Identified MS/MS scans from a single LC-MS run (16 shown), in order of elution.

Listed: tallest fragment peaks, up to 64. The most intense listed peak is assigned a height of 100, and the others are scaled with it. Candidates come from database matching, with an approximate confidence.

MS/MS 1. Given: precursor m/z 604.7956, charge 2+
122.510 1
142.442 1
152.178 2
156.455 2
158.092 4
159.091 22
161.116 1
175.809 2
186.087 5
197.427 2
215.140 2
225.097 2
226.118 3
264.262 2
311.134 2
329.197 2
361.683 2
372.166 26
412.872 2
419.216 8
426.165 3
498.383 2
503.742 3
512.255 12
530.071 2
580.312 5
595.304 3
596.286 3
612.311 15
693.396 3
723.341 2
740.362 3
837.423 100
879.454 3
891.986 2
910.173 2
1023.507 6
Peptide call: NAWPQPGEGPR
Confidence in the match: 0.99
Alternatives: none found
Peaks accounted for:
- y3, 329.197
- y6, 612.311
- y7, 740.362
- y8, 837.423
- y8^2, 419.216
- y9, 1023.507
- y9^2, 512.255
- b2, 186.087
- b3, 372.166
- y7-NH3, 723.341
- y7-H2O^2, 361.683
- y9-NH3^2, 503.742
- a2, 158.092
- parent-NH3^2, 596.286
- int. PQ, 226.118
- immonium W, 159.091

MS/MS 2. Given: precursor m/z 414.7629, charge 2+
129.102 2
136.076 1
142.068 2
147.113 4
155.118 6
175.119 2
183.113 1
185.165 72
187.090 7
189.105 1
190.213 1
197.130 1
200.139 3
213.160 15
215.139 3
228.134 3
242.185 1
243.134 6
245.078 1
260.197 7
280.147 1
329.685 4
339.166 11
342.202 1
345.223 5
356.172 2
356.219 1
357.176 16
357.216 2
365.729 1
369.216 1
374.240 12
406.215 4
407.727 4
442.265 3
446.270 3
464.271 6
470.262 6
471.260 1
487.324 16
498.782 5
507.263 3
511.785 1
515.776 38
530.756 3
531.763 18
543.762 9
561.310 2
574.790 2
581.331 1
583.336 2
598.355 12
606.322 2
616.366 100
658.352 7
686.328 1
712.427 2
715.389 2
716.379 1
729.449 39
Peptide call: VIEINLK
Confidence in the match: 0.99
Alternatives: none found
Peaks accounted for:
- y1, 147.113
- y2, 260.197
- y3, 374.240
- y4, 487.324
- y5, 616.366
- y6, 729.449
- b2, 213.160
- b3, 342.202
- y1-H2O, 129.102
- y2-H2O, 242.185
- y3-NH3, 357.216
- y5-H2O, 598.355
- y6-NH3, 712.427
- y6-H2O^2, 356.219
- a2, 185.165
- int. IN-CO, 200.139
- int. IE-CO, 215.139
- int. IN, 228.134
- int. IE, 243.134
- int. EIN-H2O, 339.166
- int. EIN, 357.176
- int. IEIN, 470.262

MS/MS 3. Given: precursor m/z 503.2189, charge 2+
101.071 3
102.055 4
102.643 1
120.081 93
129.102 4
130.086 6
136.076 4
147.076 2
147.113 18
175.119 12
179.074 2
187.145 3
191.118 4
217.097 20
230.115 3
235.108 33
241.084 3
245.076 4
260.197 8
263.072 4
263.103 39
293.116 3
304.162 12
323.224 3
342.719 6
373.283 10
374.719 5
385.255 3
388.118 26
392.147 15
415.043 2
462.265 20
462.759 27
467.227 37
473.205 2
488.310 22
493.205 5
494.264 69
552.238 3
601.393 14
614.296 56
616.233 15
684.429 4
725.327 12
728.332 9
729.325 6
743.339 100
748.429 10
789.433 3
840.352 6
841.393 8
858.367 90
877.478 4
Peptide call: FDEFYER
Confidence in the match: 0.99
Alternatives: none found
Peaks accounted for:
- y1, 175.119
- y2, 304.162
- y3, 467.227
- y4, 614.296
- y5, 743.339
- y6, 858.367
- b2, 263.103
- b3, 392.147
- y5-H2O, 725.327
- y6-H2O, 840.352
- a2, 235.108
- int. DE, 245.076
- int. YE, 293.116
- immonium E, 102.055
- immonium F, 120.081
- immonium Y, 136.076

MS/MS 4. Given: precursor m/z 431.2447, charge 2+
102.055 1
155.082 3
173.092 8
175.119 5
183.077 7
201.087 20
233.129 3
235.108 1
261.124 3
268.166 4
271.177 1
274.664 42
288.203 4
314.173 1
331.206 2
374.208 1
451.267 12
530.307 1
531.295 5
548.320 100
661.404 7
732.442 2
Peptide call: EAIPYLR
Confidence in the match: 0.95
Alternatives: none found
Peaks accounted for:
- y1, 175.119
- y2, 288.203
- y3, 451.267
- y4, 548.320
- y4^2, 274.664
- y5, 661.404
- y5^2, 331.206
- y6, 732.442
- b2, 201.087
- b3, 314.173
- y2-NH3, 271.177
- y4-H2O, 530.307
- y4-NH3, 531.295
- b2-H2O, 183.077
- a1, 102.055
- a2, 173.092
- int. PY-CO, 233.129
- int. PY, 261.124
- int. IPY, 374.208

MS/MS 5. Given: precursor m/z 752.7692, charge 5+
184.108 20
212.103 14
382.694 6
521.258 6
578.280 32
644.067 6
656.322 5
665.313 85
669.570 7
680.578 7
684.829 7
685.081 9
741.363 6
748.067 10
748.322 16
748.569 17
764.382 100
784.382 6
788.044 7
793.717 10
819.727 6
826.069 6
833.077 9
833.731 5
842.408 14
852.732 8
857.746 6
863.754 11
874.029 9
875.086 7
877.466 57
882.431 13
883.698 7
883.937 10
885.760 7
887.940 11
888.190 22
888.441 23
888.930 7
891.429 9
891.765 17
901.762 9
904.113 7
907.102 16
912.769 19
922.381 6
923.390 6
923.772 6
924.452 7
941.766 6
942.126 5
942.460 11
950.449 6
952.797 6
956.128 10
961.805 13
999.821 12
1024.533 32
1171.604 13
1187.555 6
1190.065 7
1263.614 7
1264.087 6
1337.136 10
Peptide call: NPPAGSYHLGTIAMANTGKPHSNGSQFFIVSGTSGEK
Confidence in the match: 0.90
Alternatives: none found
Peaks accounted for:
- y5, 521.258
- y6, 578.280
- y7, 665.313
- y8, 764.382
- y8^2, 382.694
- y9, 877.466
- y10, 1024.533
- y11, 1171.604
- y17^2, 891.429
- b2, 212.103
- b15^2, 741.363
- b26^3, 863.754
- b27^3, 912.769
- b28^3, 961.805
- y17-H2O^2, 882.431
- a2, 184.108

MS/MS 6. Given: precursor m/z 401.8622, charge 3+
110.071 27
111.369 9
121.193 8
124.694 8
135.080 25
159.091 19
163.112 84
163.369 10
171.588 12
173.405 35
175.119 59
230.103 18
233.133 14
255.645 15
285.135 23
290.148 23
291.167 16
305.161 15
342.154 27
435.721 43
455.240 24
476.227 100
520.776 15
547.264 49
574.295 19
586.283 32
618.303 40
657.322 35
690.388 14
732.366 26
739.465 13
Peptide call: FHGLMAAWDR
Confidence in the match: 0.99
Alternatives: none found
Peaks accounted for:
- y1, 175.119
- y2, 290.148
- y3, 476.227
- y4, 547.264
- y5, 618.303
- b2, 285.135
- b3, 342.154
- b4, 455.240
- b5, 586.283
- b6, 657.322
- y3-NH3^2, 230.103
- immonium H, 110.071
- immonium W, 159.091

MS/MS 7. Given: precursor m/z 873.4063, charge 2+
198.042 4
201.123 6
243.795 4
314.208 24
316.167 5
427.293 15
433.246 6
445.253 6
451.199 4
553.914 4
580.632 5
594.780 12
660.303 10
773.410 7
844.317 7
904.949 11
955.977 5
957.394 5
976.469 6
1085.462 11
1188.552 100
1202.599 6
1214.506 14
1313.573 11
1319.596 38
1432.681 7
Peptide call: VSFVVEQLDYDEM(ox)R
Confidence in the match: 0.90
Alternatives: none found
Peaks accounted for:
- y3, 451.199
- y6, 844.317
- y7, 957.394
- y8, 1085.462
- y9, 1214.506
- y10, 1313.573
- b4, 433.246
- b3-H2O, 316.167
Looks chimeric with: SLLIMPDSDISEQAAR/2 at m/z 873.44, with b2 201.123, b3 314.208, b4 427.293, y4 445.253, y9 976.469, y11 1188.552, y12 1319.596, y13 1432.681

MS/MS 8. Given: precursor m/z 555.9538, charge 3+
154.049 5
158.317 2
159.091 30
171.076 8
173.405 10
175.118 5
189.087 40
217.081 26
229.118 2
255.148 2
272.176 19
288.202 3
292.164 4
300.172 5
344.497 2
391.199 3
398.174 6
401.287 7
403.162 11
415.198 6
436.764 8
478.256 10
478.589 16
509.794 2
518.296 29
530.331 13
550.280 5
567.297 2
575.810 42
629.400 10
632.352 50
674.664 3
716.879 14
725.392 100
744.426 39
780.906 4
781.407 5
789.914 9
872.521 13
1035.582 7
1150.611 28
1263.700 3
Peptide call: SEWIDYKDVELLR
Confidence in the match: 0.99
Alternatives: none found
Peaks accounted for:
- y1, 175.118
- y2, 288.202
- y3, 401.287
- y4, 530.331
- y5, 629.400
- y6, 744.426
- y7, 872.521
- y7^2, 436.764
- y8, 1035.582
- y8^2, 518.296
- y9, 1150.611
- y9^2, 575.810
- y10, 1263.700
- y10^2, 632.352
- y11^2, 725.392
- y12^2, 789.914
- b2, 217.081
- b3, 403.162
- y9-NH3^2, 567.297
- y11-NH3^2, 716.879
- y12-H2O^2, 780.906
- y12-NH3^2, 781.407
- a2, 189.087
- parent-NH3^3, 550.280
- int. ID, 229.118
- int. WI-CO, 272.176
- int. YK, 292.164
- int. WI, 300.172
- int. WID, 415.198
- immonium W, 159.091

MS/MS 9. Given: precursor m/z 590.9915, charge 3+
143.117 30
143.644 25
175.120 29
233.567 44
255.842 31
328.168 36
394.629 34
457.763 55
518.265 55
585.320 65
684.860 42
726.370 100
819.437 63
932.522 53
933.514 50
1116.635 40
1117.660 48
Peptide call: REGYLVTLLAHQSGAR
Confidence in the match: 0.90
Alternatives: none found
Peaks accounted for:
- y1, 175.120
- y5, 518.265
- y6^2, 328.168
- y7, 726.370
- b7, 819.437
- b8, 932.522
- b10, 1116.635
- b8-H2O^2, 457.763
- parent-NH3^3, 585.320

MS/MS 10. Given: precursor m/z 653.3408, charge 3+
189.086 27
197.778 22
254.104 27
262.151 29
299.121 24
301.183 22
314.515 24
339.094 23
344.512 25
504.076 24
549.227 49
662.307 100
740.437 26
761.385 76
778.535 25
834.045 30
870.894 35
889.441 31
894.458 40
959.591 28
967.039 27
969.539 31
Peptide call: LEEAIALVETQVIDGDSR
Confidence in the match: 0.90
Alternatives: none found
Peaks accounted for:
- y2, 262.151
- y5, 549.227
- y6, 662.307
- y7, 761.385
- y8, 889.441

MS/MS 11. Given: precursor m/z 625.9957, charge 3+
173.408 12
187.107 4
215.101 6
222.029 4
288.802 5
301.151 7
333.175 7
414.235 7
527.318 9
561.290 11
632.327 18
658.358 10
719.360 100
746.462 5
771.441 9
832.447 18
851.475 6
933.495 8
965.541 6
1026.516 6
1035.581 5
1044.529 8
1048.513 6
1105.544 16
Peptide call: ATQLLMLGDTISAEVADK
Confidence in the match: 0.99
Alternatives: none found
Peaks accounted for:
- y3, 333.175
- y5, 561.290
- y6, 632.327
- y7, 719.360
- y8, 832.447
- y9, 933.495
- y10, 1048.513
- y11, 1105.544
- b3, 301.151
- b4, 414.235
- b5, 527.318
- b6, 658.358
- b7, 771.441
- b10, 1044.529
- b10-H2O, 1026.516

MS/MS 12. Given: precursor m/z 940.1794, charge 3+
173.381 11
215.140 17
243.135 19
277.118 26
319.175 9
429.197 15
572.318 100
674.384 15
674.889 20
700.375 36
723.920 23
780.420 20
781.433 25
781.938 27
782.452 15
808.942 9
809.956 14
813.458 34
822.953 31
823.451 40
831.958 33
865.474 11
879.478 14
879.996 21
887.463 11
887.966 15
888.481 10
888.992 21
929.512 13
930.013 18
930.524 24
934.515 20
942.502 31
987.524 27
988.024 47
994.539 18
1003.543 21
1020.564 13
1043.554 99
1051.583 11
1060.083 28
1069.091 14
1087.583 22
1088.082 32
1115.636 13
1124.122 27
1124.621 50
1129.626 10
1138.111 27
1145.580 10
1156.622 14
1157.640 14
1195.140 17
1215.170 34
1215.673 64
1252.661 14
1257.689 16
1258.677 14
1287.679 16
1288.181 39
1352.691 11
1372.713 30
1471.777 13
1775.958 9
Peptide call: EFIPHRPPFLLVDTITELQPGVSGR
Confidence in the match: 0.99
Alternatives: none found
Peaks accounted for:
- y3, 319.175
- y6, 572.318
- y7, 700.375
- y8, 813.458
- y9, 942.502
- y10, 1043.554
- y11, 1156.622
- y12, 1257.689
- y13, 1372.713
- y14, 1471.777
- y22^2, 1215.170
- b2, 277.118
- b6, 780.420
- b11^2, 674.384
- b12^2, 723.920
- b13^2, 781.433
- b14^2, 831.958
- b17^2, 1003.543
- b18^2, 1060.083
- b19^2, 1124.122
- y21-H2O^2, 1157.640
- b14-H2O^2, 822.953
- b14-NH3^2, 823.451
- b15-NH3^2, 879.996
- b16-H2O^2, 930.013
- b17-H2O^2, 994.539
- b18-NH3^2, 1051.583
- parent-NH3^3, 934.515
- int. TI, 215.140
- int. EL, 243.135
- b11^2 isotope, 674.889
- b13^2 isotope, 781.938
- b19^2 isotope, 1124.621
- y22^2 isotope, 1215.673

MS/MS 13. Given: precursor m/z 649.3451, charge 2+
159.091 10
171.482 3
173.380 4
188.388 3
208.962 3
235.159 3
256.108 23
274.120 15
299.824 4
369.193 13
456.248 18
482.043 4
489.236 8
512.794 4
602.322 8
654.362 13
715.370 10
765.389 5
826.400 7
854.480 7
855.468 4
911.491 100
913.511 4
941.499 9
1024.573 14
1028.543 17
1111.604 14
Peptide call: WSIPVYEIYK
Confidence in the match: 0.90
Alternatives: none found
Peaks accounted for:
- y5, 715.370
- y7, 911.491
- y7^2, 456.248
- y8, 1024.573
- y8^2, 512.794
- y9, 1111.604
- b2, 274.120
- b2-H2O, 256.108
- b3-H2O, 369.193
- int. PVYE, 489.236
- int. PVYEI, 602.322
- int. PVYEIY, 765.389
- immonium W, 159.091

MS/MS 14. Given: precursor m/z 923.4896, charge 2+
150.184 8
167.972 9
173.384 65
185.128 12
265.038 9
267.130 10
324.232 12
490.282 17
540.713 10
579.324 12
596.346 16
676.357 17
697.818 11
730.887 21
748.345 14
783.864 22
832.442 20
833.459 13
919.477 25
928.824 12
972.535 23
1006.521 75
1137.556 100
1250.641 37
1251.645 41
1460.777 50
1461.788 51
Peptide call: AISNPLLMSSGVWLAMR
Confidence in the match: 0.99
Alternatives: none found
Peaks accounted for:
- y4, 490.282
- y5, 676.357
- y7, 832.442
- y8, 919.477
- y9, 1006.521
- y10, 1137.556
- y11, 1250.641
- y13, 1460.777
- y13^2, 730.887
- b2, 185.128
- b6, 596.346
- b6-NH3, 579.324
- y11 isotope, 1251.645
- y13 isotope, 1461.788

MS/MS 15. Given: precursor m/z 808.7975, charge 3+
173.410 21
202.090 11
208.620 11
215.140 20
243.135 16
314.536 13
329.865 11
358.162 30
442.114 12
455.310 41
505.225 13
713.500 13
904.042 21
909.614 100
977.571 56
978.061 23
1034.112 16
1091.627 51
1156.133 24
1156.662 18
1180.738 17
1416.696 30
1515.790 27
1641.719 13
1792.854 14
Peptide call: LEDLFEQIQKGDVPVLNIILK
Confidence in the match: 0.90
Alternatives: none found
Peaks accounted for:
- y6, 713.500
- y8, 909.614
- y8^2, 455.310
- y11, 1180.738
- y16^2, 904.042
- y17^2, 977.571
- y18^2, 1034.112
- y19^2, 1091.627
- y20^2, 1156.133
- b2, 243.135
- b3, 358.162
- b12, 1416.696
- b13, 1515.790
- a2, 215.140

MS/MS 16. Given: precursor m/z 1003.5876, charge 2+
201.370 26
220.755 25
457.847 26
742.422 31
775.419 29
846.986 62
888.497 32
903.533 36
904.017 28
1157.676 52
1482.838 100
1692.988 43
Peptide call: ISLPLPDIAVVIGDFPLAR
Confidence in the match: 0.90
Alternatives: none found
Peaks accounted for:
- y7, 775.419
- y8, 888.497
- y11, 1157.676
- y14, 1482.838
- y16, 1692.988
- y16^2, 846.986
- y17^2, 903.533

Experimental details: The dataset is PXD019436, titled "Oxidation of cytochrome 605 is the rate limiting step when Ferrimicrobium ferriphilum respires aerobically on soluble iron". The origin of the sample is Ferrimicrobium acidiphilum DSM 19497. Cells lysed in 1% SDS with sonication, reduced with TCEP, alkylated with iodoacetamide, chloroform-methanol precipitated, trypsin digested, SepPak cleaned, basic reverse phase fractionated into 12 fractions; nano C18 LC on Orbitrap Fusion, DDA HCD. Recorded for this sample: strain: DSM 19497; material: cells. Digest: trypsin. Recorded with HCD fragmentation (instrument: Orbitrap Fusion).